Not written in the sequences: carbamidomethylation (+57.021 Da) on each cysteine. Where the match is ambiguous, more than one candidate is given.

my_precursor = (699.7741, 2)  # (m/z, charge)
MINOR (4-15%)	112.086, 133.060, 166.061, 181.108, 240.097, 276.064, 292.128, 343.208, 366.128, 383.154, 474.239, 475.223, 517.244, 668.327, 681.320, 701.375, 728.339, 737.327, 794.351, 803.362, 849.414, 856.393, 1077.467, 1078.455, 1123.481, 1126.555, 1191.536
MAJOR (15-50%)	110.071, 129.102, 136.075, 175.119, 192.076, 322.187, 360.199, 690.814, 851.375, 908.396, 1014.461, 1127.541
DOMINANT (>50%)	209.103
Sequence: DCSQGGGGYGGGGGGR - 90%
PTMs: only the fixed ones | Molecular formula: C52H79N21O23S | Calculated mass: 1397.5378 Da | Error: -3.0 ppm | Explained intensity: 26% | Bonds covered: 7 of 15 | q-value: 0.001
Labelled peaks: 175.119 y1, 517.244 y7, 737.327 y9, 794.351 y10, 851.375 y11, 908.396 y12, 1123.481 y14, 276.064 b2, 112.086 R-NH3 immonium, 136.075 Y immonium
Likely also present: AHIQM[+15.9949]VNDNGQR, 2+, precursor 699.83. Ions: 209.103 b2, 322.187 b3, 360.199 y3, 474.239 y4, 1077.467 y9

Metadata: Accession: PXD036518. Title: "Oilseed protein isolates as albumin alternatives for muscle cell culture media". Sample details: organism: Brassica napus; material: rapeseed protein isolate; extract: alkaline extraction, acid precipitation, soluble at pH 7.2, ultrafiltration 3 kDa. Peptides were produced with trypsin as the protease. Acquisition details: instrument Orbitrap Exploris 480, fragmentation HCD.